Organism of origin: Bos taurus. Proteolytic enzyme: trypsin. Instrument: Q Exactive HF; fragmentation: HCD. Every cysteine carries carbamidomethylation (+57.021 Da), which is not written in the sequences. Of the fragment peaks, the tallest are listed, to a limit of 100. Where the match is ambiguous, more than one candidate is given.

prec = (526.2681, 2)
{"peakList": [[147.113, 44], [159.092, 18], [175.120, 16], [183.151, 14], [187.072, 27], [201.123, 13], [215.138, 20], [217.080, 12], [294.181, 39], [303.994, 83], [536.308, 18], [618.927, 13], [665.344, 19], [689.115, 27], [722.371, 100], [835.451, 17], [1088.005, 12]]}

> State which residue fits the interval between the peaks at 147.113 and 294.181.
Taking the difference yields 147.068, in agreement with phenylalanine (F), residue mass 147.068.

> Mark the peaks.
- y1 +K, 147.113
- y2 +F, 294.181
- y4 +EL, 536.308
- y5 +E, 665.344
- y6 +G, 722.371
- y7 +L, 835.451
- b2 +ES, 217.080
- int GE, 187.072
- int SL, 201.123

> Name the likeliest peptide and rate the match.
ESLGEELFK
Conf.: very strong